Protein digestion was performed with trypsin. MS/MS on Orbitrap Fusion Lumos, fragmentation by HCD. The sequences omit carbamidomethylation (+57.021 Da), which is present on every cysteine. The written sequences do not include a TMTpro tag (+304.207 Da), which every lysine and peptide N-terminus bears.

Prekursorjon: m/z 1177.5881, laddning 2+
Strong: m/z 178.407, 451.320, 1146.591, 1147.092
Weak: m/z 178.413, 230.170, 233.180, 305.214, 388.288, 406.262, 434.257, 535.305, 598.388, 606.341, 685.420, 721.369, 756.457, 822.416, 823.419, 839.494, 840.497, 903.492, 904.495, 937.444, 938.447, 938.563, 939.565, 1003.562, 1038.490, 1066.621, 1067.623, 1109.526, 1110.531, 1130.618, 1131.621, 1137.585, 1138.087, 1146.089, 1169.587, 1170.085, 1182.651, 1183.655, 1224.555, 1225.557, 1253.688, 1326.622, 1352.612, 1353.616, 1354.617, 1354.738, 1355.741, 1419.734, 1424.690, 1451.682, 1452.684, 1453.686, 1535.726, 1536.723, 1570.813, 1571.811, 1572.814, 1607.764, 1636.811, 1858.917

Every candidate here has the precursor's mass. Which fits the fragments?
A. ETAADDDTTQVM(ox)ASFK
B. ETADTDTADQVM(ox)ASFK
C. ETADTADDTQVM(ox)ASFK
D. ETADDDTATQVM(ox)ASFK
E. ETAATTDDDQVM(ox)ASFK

B - ETADTDTADQVM(ox)ASFK. Per candidate, the matched b and y ions number 12 for A, 17 for B, 14 for C, 13 for D and 13 for E.

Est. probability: 99%
Peak assignments: 305.214 [whole tag], 406.262 [a1], 434.257 [b1], 451.320 [y1], 535.305 [b2], 598.388 [y2], 606.341 [b3], 685.420 [y3], 721.369 [b4], 756.457 [y4], 822.416 [b5], 839.494 [y5-CH4SO], 840.497 [y5-CH4SO isotope], 903.492 [y5], 937.444 [b6], 938.563 [y6-CH4SO], 1038.490 [b7], 1066.621 [y7-CH4SO], 1109.526 [b8], 1110.531 [b8 isotope], 1130.618 [y7], 1224.555 [b9], 1352.612 [b10], 1451.682 [b11]